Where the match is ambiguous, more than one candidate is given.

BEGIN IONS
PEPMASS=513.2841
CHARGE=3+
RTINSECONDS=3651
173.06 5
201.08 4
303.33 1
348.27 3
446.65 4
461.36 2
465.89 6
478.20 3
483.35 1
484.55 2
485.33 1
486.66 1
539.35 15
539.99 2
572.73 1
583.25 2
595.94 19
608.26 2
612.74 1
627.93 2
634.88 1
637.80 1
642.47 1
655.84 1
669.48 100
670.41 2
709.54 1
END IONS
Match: SLFIFGEDNIVRK
Certainty: 90%
Formula: C71H112N18O20
Calculated monoisotopic mass: 1536.8300 Da
Explained intensity: 82%
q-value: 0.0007
Observed mass: 1536.830 Da
Order taken from the database: S1-L2, G6-K13
Annotated peaks: {"y8++": 465.89, "y9++": 539.35, "y10++": 595.94, "y11++": 669.48, "b2": 201.08, "b3": 348.27, "a2": 173.06}

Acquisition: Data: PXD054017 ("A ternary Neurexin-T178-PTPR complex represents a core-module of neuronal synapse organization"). The study covers Mus musculus and Rattus norvegicus. The digestion used trypsin. Low-resolution MS/MS; allow 0.5 m/z on fragment masses.